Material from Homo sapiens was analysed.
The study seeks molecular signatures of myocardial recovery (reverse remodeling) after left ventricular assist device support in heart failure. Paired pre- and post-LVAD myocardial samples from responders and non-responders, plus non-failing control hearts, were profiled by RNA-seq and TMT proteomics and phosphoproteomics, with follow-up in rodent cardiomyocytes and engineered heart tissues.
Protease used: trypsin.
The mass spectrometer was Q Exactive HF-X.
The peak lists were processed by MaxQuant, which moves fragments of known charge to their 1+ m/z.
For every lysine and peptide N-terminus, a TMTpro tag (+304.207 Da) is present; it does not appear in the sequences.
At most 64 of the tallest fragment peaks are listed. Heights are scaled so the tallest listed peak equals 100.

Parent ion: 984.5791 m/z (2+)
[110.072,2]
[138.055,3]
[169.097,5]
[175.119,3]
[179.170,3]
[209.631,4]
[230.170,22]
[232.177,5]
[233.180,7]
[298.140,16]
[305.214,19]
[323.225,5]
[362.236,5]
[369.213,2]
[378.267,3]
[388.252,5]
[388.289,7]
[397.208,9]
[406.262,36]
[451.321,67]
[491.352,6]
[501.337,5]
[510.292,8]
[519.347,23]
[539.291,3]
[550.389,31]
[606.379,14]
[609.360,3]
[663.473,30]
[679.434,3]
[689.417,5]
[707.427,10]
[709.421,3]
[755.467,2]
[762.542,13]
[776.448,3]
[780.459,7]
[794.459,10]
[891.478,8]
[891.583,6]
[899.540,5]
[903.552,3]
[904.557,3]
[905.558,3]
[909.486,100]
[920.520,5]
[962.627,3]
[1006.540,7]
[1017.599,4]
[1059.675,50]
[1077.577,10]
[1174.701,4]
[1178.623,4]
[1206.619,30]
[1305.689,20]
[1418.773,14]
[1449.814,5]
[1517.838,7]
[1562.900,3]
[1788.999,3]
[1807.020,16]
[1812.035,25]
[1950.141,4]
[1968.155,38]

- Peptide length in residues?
  Number of residues: 13.

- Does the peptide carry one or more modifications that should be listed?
  No reportable modification.

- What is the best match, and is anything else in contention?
  TISTSDPAEVLVK
Probability: 0.99

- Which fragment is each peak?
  {"b6": 909.486, "y1": 451.321, "y7": 1059.675, "prec": 1968.155, "b1": 406.262, "y2": 550.389, "y3": 663.473, "b9": 1206.619, "b2": 519.347, "b10": 1305.689, "tag ion": 305.214, "internal-PAE": 298.140, "b3": 606.379, "b11": 1418.773, "y4": 762.542, "b8": 1077.577, "b4": 707.427, "b5": 794.459, "internal-PAEV": 397.208, "internal-PAEVL": 510.292, "b6-H2O": 891.478, "b7": 1006.540, "b12": 1517.838, "y5": 891.583, "a2": 491.352, "y11": 1449.814, "b2-H2O": 501.337, "internal-PA": 169.097, "b4-H2O": 689.417, "y8": 1174.701, "a9": 1178.623, "internal-PAEVLV": 609.360, "a1": 378.267, "y6": 962.627, "y12": 1562.900, "b5-H2O": 776.448, "a4": 679.434}

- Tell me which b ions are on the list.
  b1, b2, b3, b4, b5, b6, b7, b8, b9, b10, b11 and b12.

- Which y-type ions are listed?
  y1, y2, y3, y4, y5, y6, y7, y8, y11 and y12.

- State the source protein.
  Protein LYRIC (MTDH, Q86UE4), residues 492 to 504.